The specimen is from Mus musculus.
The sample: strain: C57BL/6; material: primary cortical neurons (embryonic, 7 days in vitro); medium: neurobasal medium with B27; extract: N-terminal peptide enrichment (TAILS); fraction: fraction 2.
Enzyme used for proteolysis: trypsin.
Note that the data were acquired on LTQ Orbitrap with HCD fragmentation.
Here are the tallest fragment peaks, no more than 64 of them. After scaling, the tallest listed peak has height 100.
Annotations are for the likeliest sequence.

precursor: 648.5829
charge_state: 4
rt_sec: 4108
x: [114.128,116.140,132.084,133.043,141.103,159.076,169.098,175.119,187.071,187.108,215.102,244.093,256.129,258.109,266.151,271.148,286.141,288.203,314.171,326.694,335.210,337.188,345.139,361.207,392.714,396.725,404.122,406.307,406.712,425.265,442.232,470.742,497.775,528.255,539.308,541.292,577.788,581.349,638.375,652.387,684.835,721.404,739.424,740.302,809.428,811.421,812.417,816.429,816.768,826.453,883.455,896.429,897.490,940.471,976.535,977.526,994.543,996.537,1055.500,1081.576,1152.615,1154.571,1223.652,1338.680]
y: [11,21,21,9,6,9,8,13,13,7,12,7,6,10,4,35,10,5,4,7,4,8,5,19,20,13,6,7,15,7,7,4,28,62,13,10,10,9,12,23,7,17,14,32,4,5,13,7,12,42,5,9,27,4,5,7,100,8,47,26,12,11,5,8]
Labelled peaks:
132.08: a1
133.04: immonium C(cam)
141.10: internal-PA-CO
159.08: internal-AS
169.10: internal-PA
175.12: y1
187.07: internal-DA
187.11: internal-DV-CO
215.10: internal-DV
244.09: internal-AGD
256.13: internal-ASP
258.11: internal-DAA
266.15: internal-PPA
286.14: internal-VDA
288.20: y2
314.17: internal-DVV
326.69: b6++
337.19: internal-PPAA
345.14: internal-DAAS
361.21: y6-H2O++
404.12: internal-C(+57.02)AGD
406.71: b7++
425.27: y3
442.23: b8++
470.74: b9++
497.78: y9++
528.26: b10++
539.31: y4
541.29: y10++
577.79: b11++
581.35: b5
638.38: y5
652.39: b6
684.84: b13++
721.40: y6-H2O
739.42: y6
809.43: y7-NH3
811.42: y24+++
812.42: b7
826.45: y7
883.46: b8
897.49: y8
940.47: b9
976.54: y9-H2O
977.53: y9-NH3
994.54: y9
1055.50: b10
1081.58: y10
1152.62: y11
1154.57: b11
1223.65: y12
1338.68: y13
Match: (+28.03)-MK(+28.03)PPAAC(+57.02)AGDVVDAASPASTVNHLR [0.90]
Molecular formula: C110H183N33O35S2 | Protein match: Thimet oligopeptidase (Thop1, Q8C1A5) | Residues: 1-25 | Species: Mus musculus | Precursor neutral mass: 2590.302 Da